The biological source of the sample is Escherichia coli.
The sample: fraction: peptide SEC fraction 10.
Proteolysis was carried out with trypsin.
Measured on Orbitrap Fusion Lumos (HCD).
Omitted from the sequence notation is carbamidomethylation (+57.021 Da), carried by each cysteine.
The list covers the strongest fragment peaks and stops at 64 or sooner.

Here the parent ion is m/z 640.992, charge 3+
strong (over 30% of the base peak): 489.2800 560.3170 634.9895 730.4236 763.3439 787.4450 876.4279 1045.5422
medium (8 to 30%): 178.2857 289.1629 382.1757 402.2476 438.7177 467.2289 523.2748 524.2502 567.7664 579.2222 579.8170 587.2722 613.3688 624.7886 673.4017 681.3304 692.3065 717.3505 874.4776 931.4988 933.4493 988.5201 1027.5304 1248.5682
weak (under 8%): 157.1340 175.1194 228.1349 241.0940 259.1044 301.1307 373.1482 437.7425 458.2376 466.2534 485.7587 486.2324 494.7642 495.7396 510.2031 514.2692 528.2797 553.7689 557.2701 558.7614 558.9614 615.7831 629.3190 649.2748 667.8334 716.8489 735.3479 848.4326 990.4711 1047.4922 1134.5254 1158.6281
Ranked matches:
1. HYDYIAIGGGSGGIASINR 0.99
Mods: none
Formula: C84H129N25O27
Bond coverage: 16 of 18
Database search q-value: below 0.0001
Neutral mass: 1919.954 Da
Stretches of unproven order: H1-Y2, D3-Y4
Fragment ions: 175.1194 y1, 228.1349 int IN, 259.1044 int GGGS, 289.1629 y2, 301.1307 b2, 382.1757 b6²⁺, 402.2476 y3, 437.7425 y9²⁺, 438.7177 b7²⁺, 466.2534 y10²⁺, 467.2289 b8²⁺, 485.7587 y11-H2O²⁺, 489.2800 y4, 494.7642 y11²⁺, 495.7396 b9²⁺, 514.2692 y12-H2O²⁺, 523.2748 y12²⁺, 524.2502 b10²⁺, 558.7614 b11-H2O²⁺, 560.3170 y5, 567.7664 b11²⁺, 579.2222 b4, 579.8170 y13²⁺, 587.2722 b12-H2O²⁺, 615.7831 b13-H2O²⁺, 624.7886 b13²⁺, 634.9895 precursor-H2O³⁺, 673.4017 y6, 681.3304 b14²⁺, 692.3065 b5, 716.8489 b15²⁺, 717.3505 b15²⁺ M+1, 730.4236 y7, 735.3479 a6, 763.3439 b6, 787.4450 y8, 848.4326 a7, 874.4776 y9, 876.4279 b7, 931.4988 y10, 933.4493 b8, 988.5201 y11, 990.4711 b9, 1027.5304 y12-H2O, 1045.5422 y12, 1047.4922 b10, 1134.5254 b11, 1158.6281 y13, 1248.5682 b13